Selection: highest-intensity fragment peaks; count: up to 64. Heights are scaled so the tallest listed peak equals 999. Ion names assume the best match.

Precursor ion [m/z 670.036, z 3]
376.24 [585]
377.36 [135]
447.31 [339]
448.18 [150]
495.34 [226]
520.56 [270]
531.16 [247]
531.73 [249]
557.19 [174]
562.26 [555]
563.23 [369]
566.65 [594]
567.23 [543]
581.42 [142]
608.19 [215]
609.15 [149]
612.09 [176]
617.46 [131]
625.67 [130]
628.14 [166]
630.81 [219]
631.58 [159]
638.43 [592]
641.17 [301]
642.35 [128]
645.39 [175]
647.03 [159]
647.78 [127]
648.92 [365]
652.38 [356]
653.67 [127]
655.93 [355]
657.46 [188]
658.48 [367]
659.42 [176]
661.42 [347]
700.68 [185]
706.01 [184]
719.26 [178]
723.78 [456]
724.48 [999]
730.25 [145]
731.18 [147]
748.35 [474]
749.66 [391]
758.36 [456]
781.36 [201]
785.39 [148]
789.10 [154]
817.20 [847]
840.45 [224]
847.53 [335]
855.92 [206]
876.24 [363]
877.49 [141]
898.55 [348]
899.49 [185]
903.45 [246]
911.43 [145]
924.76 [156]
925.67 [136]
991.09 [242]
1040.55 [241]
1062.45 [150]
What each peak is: 376.24 [y1], 447.31 [y2], 562.26 [y3], 748.35 [y4], 876.24 [y5], 785.39 [b5], 898.55 [b6], 531.16 [b7^2], 566.65 [b8^2], 630.81 [b9^2], 723.78 [b10^2], 781.36 [b11^2], 817.20 [b12^2], 377.36 [y1 13C], 899.49 [b6 13C]
Sequences that fit:
  [TMT6plex]-EIPSEIYAQWDAK[TMT6plex], probability 99%
Elemental formula: C87[13C]8H144N18[15N]2O27 | Calculated monoisotopic mass: 2007.0719 Da | Share of listed intensity explained: 32% | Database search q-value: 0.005 | Source protein: Transketolase 1 (tktA, P27302) | Protein positions: 285-297 | Species: Escherichia coli | Observed mass: 2007.086 Da

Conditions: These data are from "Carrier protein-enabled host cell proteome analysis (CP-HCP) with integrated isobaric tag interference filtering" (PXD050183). The sample under study is from Escherichia coli. Recorded for this sample: strain: DH5-alpha; material: cell lysate digest; medium: LB broth. Digestion protease: trypsin. The fragmentation method was CID, and the measurements were made on Orbitrap Fusion. MS2 resolution: low (0.5 m/z tolerance).